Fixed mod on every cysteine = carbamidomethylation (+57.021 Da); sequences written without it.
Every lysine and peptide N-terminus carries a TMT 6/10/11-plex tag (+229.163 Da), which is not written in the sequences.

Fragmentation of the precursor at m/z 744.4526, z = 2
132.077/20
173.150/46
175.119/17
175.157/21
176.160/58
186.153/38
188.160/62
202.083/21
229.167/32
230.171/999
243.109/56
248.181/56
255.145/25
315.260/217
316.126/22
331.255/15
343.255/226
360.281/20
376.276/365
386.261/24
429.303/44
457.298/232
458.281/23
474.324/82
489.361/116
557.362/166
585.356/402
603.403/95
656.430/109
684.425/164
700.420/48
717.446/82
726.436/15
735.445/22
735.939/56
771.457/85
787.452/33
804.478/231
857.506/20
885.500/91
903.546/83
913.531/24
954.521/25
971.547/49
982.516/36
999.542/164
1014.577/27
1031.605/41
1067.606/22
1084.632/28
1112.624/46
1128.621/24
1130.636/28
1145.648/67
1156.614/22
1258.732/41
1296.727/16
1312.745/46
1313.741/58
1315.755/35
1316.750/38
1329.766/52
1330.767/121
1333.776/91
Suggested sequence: LNQVSNNIK (confidence 0.99)
Mods: only the fixed ones
Elemental formula: C59[13C]8H116N16[15N]2O19
Precursor mass error: +2.2 ppm
Matched intensity: 79%
Bonds covered: 8 of 8
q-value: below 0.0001
From protein: Very-long-chain 3-oxoacyl-CoA reductase (Hsd17b12, O70503)
Organism: Mus musculus
Measured neutral mass: 1486.891 Da
Order taken from the database: none
Marked peaks: 376.276 is y1 +K, 489.361 is y2 +I, 603.403 is y3 +N, 717.446 is y4 +N, 804.478 is y5 +S, 903.546 is y6 +V, 1031.605 is y7 +Q, 1145.648 is y8 +N, 343.255 is b1 +L, 457.298 is b2 +N, 585.356 is b3 +Q, 684.425 is b4 +V, 771.457 is b5 +S, 885.500 is b6 +N, 999.542 is b7 +N, 1112.624 is b8 +I, 700.420 is y4-NH3, 787.452 is y5-NH3, 1014.577 is y7-NH3, 1128.621 is y8-NH3, 982.516 is b7-NH3, 315.260 is a1, 429.303 is a2, 557.362 is a3, 656.430 is a4, 857.506 is a6, 971.547 is a7, 1084.632 is a8, 735.445 is parent-H2O^2+, 735.939 is parent-NH3^2+, 202.083 is internal-SN, 243.109 is internal-NQ, 316.126 is internal-SNN, 230.171 is cleaved tag

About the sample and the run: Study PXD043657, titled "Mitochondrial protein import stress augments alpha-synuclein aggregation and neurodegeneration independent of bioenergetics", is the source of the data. The sample was taken from Mus musculus. Enzyme used for proteolysis: trypsin. The mass spectrometer used for acquisition was Orbitrap Fusion Lumos.